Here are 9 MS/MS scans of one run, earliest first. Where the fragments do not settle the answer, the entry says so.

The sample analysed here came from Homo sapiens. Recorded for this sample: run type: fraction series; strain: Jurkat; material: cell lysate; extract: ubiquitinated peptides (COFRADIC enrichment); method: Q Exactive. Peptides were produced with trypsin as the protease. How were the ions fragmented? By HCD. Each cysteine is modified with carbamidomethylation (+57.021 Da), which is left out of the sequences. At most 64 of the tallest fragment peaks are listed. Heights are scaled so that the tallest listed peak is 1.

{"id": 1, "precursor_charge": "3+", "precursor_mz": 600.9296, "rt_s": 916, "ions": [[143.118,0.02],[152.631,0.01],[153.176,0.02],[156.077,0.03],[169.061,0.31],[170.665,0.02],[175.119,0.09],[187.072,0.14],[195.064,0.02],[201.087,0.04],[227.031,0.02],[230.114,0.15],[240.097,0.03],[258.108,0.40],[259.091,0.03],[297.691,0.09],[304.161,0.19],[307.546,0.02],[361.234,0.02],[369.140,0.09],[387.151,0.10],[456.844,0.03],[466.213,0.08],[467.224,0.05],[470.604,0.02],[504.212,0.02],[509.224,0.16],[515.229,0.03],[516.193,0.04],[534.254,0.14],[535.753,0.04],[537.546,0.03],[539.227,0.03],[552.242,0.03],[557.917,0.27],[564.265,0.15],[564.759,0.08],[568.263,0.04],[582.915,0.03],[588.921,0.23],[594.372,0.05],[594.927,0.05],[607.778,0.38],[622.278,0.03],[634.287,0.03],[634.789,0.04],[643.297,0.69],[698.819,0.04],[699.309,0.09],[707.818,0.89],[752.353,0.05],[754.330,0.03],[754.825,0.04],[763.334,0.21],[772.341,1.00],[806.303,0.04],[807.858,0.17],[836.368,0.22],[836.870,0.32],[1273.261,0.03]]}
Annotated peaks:
169.061: b2-H2O
175.119: y1
187.072: b2
201.087: AE internal
230.114: a3
240.097: b3-H2O
258.108: b3
259.091: EE internal
304.161: y2
369.140: b4-H2O
387.151: b4
467.224: y7++
504.212: b10-NH3++
515.229: y13+++
516.193: b5
534.254: y4
535.753: y8++
557.917: y15+++
564.265: y9++
594.927: parent-H2O+++
607.778: y10++
634.287: y11-H2O++
634.789: y11-NH3++
643.297: y11++
698.819: y12-H2O++
699.309: y12-NH3++
707.818: y12++
763.334: y13-H2O++
772.341: y13++
807.858: y14++
836.368: y15++
836.870: y15++ isotope
Assignment: [+42.0106]-SGAEEASGHRQDTEER
Confidence: 0.99
Could also be: none in contention

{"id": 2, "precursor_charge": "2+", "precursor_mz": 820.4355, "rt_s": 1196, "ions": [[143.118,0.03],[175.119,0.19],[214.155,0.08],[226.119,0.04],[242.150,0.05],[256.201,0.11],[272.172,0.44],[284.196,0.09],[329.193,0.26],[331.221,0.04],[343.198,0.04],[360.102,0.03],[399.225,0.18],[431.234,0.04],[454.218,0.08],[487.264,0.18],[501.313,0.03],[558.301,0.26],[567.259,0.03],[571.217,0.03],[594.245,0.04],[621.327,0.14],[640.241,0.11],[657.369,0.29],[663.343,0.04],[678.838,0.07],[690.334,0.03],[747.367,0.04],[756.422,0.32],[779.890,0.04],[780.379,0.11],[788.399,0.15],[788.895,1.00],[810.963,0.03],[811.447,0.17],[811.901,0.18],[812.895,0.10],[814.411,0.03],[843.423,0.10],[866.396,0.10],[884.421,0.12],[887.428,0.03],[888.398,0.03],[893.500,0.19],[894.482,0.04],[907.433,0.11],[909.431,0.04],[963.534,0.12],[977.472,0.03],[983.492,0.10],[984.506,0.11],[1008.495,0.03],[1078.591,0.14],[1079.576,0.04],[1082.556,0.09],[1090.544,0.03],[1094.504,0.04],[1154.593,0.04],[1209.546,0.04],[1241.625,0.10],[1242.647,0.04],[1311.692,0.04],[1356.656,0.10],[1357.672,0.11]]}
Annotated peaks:
143.118: a1
175.119: y1
256.201: a2
284.196: b2
329.193: y3
399.225: b3
487.264: y5
558.301: y6
621.327: y12++
657.369: y7
678.838: y13++
747.367: b6
756.422: y8
884.421: b7
893.500: y9
983.492: b8
1078.591: y11
1082.556: b9
1241.625: y12
1311.692: b12
1356.656: y13
Assignment: [+42.0106]-KLDYGQHVVAGTPGR
Confidence: 0.90
Could also be: none in contention

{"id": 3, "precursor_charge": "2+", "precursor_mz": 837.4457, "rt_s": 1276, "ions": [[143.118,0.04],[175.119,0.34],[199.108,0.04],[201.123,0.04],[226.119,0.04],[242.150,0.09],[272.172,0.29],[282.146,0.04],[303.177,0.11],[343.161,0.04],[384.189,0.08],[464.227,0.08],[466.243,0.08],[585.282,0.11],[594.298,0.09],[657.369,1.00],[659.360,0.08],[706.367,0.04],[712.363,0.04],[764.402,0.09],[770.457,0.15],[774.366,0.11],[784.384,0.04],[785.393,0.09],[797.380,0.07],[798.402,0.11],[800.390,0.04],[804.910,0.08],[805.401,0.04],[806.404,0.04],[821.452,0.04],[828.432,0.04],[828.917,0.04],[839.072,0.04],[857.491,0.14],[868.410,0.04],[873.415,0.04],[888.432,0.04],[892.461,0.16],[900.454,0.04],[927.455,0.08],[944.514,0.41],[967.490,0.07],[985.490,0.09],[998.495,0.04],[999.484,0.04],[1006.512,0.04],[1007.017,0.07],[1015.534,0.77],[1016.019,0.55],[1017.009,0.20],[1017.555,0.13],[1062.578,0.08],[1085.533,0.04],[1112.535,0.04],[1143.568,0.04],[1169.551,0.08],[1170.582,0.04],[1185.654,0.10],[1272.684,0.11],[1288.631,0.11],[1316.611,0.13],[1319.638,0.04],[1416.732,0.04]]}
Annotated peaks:
175.119: y1
201.123: a2
242.150: LQ internal
282.146: b3-H2O
303.177: y2
657.369: y6
659.360: y13++
712.363: b8-H2O
770.457: y7
828.432: parent-H2O++
857.491: y8
944.514: y9
Assignment: [+42.0106]-VSAGSSKASSLPGSLQR
Confidence: 0.90
Could also be: VSAGSSK[+42.0106]ASSLPGSLQR [0.10]
Positional isomers that this scan does not fully resolve.

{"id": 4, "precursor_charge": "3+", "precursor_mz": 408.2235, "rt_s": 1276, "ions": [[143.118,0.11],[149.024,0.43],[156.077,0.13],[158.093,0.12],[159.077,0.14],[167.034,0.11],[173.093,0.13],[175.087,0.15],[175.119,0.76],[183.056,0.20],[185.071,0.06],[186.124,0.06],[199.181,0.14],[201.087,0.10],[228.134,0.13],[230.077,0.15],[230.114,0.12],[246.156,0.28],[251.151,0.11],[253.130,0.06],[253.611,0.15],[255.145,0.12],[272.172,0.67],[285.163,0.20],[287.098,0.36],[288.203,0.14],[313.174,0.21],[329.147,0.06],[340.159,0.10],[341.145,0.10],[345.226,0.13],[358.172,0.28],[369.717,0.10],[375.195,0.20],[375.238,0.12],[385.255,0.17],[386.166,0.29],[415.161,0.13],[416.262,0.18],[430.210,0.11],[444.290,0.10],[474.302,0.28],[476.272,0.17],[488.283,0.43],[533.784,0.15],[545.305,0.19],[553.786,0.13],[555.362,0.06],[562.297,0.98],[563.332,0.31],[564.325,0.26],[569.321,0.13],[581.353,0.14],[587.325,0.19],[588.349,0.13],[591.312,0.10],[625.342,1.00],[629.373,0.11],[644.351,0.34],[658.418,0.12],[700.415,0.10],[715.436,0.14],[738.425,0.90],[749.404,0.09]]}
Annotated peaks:
158.093: y1-NH3
173.093: AQ[+0.9840]-CO internal
175.119: y1
201.087: AQ[+0.9840] internal
230.077: DN internal
251.151: LH internal
287.098: GDN internal
313.174: y5++
329.147: DNV internal
358.172: y3-NH3
369.717: y6++
375.195: y3
386.166: b4
476.272: y8++
488.283: y4
533.784: y9++
553.786: y10-NH3++
562.297: y10++
625.342: y5
738.425: y6
Assignment: VGDNVLHLAQ[+0.9840]R
Confidence: 0.99
Could also be: none in contention

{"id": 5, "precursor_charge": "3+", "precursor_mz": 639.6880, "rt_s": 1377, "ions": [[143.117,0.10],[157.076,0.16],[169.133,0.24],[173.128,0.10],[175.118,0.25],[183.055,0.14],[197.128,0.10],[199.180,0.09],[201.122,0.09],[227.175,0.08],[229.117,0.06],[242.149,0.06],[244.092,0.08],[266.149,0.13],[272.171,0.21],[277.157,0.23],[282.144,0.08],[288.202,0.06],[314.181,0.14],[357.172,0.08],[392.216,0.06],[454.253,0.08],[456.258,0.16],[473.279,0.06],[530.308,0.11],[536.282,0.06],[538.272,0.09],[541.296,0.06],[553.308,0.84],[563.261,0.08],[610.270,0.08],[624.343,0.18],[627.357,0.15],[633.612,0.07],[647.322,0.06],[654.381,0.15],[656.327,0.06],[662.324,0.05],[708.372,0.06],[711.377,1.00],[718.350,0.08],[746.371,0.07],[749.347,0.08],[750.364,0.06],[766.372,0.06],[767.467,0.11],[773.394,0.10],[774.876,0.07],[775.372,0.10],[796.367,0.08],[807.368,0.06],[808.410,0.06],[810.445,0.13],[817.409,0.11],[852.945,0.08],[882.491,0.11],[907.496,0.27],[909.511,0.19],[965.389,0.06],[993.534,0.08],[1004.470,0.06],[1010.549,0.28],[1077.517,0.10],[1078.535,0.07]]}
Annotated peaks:
169.133: PV-CO internal
175.118: y1
197.128: PV internal
201.122: LD-CO internal
229.117: LD internal
242.149: LQ internal
244.092: DQ internal
266.149: APP internal
272.171: y2
277.157: y5++
282.144: PPS internal
454.253: y9++
456.258: y4
536.282: y5-NH3
553.308: y5
624.343: y6
654.381: b5
711.377: y7
767.467: b6
810.445: y8
882.491: b7
907.496: y9
1010.549: b8
Assignment: [+42.0106]-ILQEKLDQPVSAPPSPR
Confidence: 0.98
Could also be: none in contention

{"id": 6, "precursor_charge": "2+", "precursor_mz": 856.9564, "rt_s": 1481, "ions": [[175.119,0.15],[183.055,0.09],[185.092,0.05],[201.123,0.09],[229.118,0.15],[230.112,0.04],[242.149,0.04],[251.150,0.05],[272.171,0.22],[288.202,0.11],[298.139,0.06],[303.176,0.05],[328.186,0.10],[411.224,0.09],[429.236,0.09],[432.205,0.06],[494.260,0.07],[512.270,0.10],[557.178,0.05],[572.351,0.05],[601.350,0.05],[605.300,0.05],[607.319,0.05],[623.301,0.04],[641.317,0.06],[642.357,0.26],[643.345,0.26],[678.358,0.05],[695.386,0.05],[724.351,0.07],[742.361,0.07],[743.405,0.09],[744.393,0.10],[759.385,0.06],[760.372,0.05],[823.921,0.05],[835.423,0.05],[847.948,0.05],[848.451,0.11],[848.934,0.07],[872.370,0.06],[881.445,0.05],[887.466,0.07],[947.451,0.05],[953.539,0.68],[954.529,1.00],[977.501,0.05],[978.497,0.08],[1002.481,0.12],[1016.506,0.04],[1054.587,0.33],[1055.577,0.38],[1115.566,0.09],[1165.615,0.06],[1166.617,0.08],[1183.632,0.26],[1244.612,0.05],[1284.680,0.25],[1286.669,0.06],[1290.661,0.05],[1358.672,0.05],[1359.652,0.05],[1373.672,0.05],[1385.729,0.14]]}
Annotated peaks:
175.119: y1
201.123: a2
229.118: b2
242.149: QL internal
288.202: y2
328.186: b3
411.224: b4-H2O
429.236: b4
512.270: b5-H2O
641.317: b6-H2O
642.357: y5
742.361: b7-H2O
743.405: y6
760.372: b7
847.948: parent-H2O++
848.451: parent-NH3++
953.539: y8
1054.587: y9
1165.615: y10-H2O
1166.617: y10-H2O isotope
1183.632: y10
1284.680: y11
1385.729: y12
Assignment: LDVTTQ[+0.9840]TPLTPEQLR
Confidence: 0.90
Could also be: LDVTTQTPLTPEQ[+0.9840]LR [0.05]
Positional isomers that this scan does not fully resolve.

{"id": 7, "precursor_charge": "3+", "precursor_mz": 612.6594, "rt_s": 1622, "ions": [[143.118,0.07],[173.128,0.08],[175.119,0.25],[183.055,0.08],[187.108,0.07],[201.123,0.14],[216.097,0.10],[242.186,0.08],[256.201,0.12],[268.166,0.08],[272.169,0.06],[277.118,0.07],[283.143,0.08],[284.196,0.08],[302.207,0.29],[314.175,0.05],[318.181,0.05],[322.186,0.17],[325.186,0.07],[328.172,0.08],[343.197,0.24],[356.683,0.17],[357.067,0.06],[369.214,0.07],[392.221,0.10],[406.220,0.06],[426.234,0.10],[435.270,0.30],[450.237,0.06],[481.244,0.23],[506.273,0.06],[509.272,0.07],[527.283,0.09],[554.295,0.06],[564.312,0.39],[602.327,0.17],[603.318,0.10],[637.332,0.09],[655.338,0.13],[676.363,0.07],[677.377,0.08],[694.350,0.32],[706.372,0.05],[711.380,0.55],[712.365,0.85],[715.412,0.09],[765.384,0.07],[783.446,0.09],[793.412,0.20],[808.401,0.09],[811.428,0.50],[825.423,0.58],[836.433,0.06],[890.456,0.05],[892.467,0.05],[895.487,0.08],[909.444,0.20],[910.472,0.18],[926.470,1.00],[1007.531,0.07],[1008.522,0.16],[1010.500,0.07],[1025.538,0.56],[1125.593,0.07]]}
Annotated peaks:
173.128: VT-CO internal
175.119: y1
201.123: VT internal
216.097: TN internal
277.118: FE internal
322.186: y2
328.172: b6++
356.683: b7++
369.214: b3
406.220: b8++
426.234: b4
435.270: y3
506.273: b10++
509.272: b5-H2O
527.283: b5
554.295: b11-H2O++
564.312: y4
637.332: b6-H2O
655.338: b6
694.350: b7-H2O
711.380: y5
712.365: b7
793.412: b8-H2O
808.401: y6-NH3
811.428: b8
825.423: y6
909.444: y7-NH3
926.470: y7
1007.531: y8-H2O
1025.538: y8
1125.593: b11
Assignment: [+42.0106]-TPKGTQGVVTNFEIFR
Confidence: 0.99
Could also be: none in contention

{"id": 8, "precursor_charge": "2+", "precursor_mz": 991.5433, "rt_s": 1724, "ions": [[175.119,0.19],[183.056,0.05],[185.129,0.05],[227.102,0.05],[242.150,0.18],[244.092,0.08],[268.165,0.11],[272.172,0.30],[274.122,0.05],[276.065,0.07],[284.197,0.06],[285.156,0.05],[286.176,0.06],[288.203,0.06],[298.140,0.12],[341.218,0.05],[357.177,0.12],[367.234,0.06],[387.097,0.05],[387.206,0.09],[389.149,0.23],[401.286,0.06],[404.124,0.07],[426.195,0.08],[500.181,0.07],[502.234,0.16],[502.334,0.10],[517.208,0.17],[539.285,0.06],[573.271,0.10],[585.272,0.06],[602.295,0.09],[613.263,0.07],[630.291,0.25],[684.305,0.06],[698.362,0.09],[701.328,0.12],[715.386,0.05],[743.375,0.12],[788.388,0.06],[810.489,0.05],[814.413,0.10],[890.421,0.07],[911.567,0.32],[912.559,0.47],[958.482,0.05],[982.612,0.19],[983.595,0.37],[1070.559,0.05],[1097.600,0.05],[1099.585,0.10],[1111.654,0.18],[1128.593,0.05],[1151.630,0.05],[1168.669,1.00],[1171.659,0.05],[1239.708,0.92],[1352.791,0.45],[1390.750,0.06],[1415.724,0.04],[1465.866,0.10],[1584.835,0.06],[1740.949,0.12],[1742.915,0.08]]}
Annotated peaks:
175.119: y1
185.129: LA internal
227.102: PQ[+0.9840] internal
242.150: b2
244.092: QD internal
268.165: ALT-H2O internal
274.122: CL internal
276.065: DC internal
286.176: ALT internal
288.203: y2
298.140: APQ[+0.9840] internal
357.177: b3
387.206: CLL internal
389.149: DCL internal
401.286: y3
404.124: QDC internal
426.195: QAPQ[+0.9840] internal
500.181: b4-NH3
502.234: DCLL internal
502.334: y4
517.208: b4
602.295: a5
613.263: b5-NH3
630.291: b5
715.386: a6
743.375: b6
814.413: b7
912.559: y8
983.595: y9
1111.654: y10
1168.669: y11
1239.708: y12
1352.791: y13
1465.866: y14
Assignment: IQDCLLAGQAPQ[+0.9840]ALTLLR
Confidence: 0.75
Could also be: IQDCLLAGQ[+0.9840]APQALTLLR [0.25]
Positional isomers that this scan does not fully resolve.

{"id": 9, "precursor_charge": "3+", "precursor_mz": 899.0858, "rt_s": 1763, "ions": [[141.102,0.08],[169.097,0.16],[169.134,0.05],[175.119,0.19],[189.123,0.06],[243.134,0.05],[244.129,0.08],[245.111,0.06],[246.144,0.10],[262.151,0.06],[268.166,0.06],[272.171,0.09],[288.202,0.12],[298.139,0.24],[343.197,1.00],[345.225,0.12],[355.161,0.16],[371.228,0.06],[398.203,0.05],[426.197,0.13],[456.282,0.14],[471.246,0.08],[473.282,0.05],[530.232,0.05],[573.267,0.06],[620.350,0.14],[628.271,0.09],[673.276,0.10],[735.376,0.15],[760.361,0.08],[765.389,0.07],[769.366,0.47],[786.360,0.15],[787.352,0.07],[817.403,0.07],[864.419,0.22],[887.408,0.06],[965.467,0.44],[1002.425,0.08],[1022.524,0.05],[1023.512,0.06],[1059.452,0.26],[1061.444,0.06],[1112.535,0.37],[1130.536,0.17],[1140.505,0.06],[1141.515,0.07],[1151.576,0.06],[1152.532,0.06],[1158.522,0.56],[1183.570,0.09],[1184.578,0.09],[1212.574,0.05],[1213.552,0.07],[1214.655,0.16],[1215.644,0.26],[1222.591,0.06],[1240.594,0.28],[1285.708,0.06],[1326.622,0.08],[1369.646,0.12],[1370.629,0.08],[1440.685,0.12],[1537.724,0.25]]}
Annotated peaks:
141.102: PA-CO internal
169.097: PA internal
175.119: y1
268.166: VPA internal
288.202: y2
298.139: PAE internal
345.225: y3
355.161: PAEG internal
426.197: PAEGA internal
473.282: y4
530.232: b9++
573.267: PAEGAF internal
620.350: y5
673.276: b5
735.376: y6
760.361: y14-H2O++
769.366: y14++
786.360: b6
864.419: y7
887.408: b7
965.467: y8
1002.425: b8
1059.452: b9
1112.535: y9
1140.505: b10-H2O
1141.515: b10-H2O isotope
1158.522: b10
1183.570: y10
1184.578: y10 isotope
1222.591: y11-H2O
1240.594: y11
1326.622: b12
1369.646: y12
1440.685: y13
1537.724: y14
Assignment: CLHN[+0.9840]FLTDGVPAEGAFTEDFQGLR
Confidence: 0.99
Could also be: none in contention